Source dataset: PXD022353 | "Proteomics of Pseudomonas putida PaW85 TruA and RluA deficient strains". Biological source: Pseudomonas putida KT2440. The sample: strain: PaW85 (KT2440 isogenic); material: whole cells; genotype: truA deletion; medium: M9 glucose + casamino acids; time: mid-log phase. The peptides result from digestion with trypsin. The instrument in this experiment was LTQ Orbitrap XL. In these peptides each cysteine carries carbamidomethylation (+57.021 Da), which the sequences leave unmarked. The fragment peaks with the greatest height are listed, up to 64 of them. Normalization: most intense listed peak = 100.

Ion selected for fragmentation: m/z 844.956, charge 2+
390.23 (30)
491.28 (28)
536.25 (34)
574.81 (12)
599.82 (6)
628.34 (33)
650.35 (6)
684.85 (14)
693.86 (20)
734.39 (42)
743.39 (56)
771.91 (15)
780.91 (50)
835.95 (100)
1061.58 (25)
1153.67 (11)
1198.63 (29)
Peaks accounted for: 390.23 [y4]; 491.28 [y5]; 628.34 [y6]; 1153.67 [y11]; 536.25 [b4]; 1061.58 [b9]; 1198.63 [b10]; 599.82 [b10++]; 650.35 [b11++]; 693.86 [b12++]; 743.39 [b13++]; 771.91 [b14++]; 684.85 [b12-H2O++]; 734.39 [b13-H2O++]; 835.95 [prec-H2O++]
Matches:
* YRTDKNGIIHTSVGK (confident, 99%)
Calculated mass: 1687.9006 Da; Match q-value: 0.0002; Species: Pseudomonas putida